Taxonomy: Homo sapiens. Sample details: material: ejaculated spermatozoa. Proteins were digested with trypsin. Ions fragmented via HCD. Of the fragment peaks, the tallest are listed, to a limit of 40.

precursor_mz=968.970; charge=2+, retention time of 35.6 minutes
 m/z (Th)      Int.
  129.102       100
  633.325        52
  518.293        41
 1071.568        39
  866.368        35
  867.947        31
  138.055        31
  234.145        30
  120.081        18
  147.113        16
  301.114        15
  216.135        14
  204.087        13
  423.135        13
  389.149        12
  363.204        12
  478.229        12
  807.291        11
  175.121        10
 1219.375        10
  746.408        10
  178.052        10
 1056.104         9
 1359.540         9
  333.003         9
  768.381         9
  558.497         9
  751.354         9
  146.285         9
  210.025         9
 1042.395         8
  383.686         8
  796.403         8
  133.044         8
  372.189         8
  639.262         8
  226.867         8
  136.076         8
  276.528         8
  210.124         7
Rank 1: SKFDC[Carbamidomethyl]LDPEVLN[Deamidated]GQVSK
Assignment confidence: very high, 99%
Modifications: carbamidomethylation on C5 and deamidation on N12; Elemental formula: C83H133N21O30S; Explained intensity: 65%; Source protein: Dynein axonemal heavy chain 6 (DNAH6, Q9C0G6); Protein positions: 909-925; Taxon: Homo sapiens; Residues whose order the peaks leave open: S1-K2, C5-L6, P8-V10, G13-V15
Marked peaks: {"y(1)": 147.113, "y(2)": 234.145, "y(5)": 518.293, "y(6)": 633.325, "y(7)": 746.408, "y(10)": 1071.568, "b(2)": 216.135, "b(3)": 363.204, "b(4)": 478.229, "b(6)": 751.354, "b(7)": 866.368, "y(1)-H2O": 129.102, "int. N[Deamidated]GQ": 301.114, "int. GQVS": 372.189, "int. DC[Carbamidomethyl]L": 389.149, "int. FDC[Carbamidomethyl]": 423.135, "imm(F)": 120.081, "imm(C(cam))": 133.044}